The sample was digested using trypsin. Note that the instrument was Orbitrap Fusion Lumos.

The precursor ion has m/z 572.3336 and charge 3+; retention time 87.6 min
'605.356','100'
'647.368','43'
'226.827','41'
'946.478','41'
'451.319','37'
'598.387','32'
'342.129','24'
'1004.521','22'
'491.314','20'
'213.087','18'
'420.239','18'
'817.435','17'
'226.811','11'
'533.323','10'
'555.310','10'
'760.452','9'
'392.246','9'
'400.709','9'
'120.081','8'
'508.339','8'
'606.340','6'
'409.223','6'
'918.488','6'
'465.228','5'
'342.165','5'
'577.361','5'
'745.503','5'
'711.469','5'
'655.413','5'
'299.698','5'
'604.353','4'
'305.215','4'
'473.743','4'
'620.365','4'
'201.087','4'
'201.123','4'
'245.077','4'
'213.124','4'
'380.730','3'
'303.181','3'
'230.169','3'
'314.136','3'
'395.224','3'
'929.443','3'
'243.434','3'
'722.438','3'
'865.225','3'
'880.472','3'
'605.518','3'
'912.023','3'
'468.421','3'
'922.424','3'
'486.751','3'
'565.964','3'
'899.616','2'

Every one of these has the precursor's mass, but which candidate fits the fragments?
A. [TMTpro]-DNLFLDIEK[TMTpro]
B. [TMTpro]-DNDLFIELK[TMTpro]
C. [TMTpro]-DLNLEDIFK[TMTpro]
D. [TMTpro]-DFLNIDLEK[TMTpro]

(C)
Counting the matched b and y ions gives 3 for A, 2 for B, 9 for C and 2 for D.

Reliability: 99%
Matched peaks:
451.319 y1
598.387 y2
299.698 y2 2+
711.469 y3
420.239 b1
533.323 b2
647.368 b3
760.452 b4
1004.521 b6
392.246 a1
120.081 immonium F
305.215 tag ion